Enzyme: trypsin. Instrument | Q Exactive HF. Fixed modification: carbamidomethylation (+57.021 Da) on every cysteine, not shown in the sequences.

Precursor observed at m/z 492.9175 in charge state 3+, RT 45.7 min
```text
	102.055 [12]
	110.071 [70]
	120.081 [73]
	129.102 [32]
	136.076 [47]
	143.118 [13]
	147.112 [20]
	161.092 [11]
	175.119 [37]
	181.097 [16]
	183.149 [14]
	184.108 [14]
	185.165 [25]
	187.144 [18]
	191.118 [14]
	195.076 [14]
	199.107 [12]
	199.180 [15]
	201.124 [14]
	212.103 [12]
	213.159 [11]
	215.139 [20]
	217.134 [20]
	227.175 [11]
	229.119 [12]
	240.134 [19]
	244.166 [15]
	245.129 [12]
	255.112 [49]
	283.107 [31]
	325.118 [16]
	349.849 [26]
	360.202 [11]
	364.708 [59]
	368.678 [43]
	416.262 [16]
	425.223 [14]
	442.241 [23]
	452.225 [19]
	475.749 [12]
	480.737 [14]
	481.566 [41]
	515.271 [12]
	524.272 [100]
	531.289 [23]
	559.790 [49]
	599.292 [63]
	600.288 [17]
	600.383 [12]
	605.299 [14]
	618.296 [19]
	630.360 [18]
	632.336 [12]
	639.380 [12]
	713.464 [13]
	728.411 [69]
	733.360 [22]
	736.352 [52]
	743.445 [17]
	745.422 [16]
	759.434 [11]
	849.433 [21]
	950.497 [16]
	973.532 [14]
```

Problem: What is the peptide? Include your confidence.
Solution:
* NPFAPTLHFNYR	high, 99%

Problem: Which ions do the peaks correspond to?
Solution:
Imm-H	110.071
Imm-F	120.081
Imm-Y	136.076
y(1)	175.119
int PT-H2O	181.097
a(2)	184.108
int TL-CO	187.144
b(2)-NH3	195.076
int PT	199.107
b(2)	212.103
int TL	215.139
int PF-CO	217.134
int PF	245.129
y(5)++	368.678
y(6)++	425.223
y(3)	452.225
y(7)++	475.749
y(8)-H2O++	515.271
y(8)++	524.272
y(9)++	559.790
y(4)	599.292
y(5)	736.352
y(6)	849.433

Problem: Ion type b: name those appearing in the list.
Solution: b2.

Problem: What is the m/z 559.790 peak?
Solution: m/z 559.790 corresponds to y(9)++, i.e. the last 9 residues (APTLHFNYR), charge 2+.

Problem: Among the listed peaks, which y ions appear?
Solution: y1, y3, y4, y5, y6, y7, y8 and y9.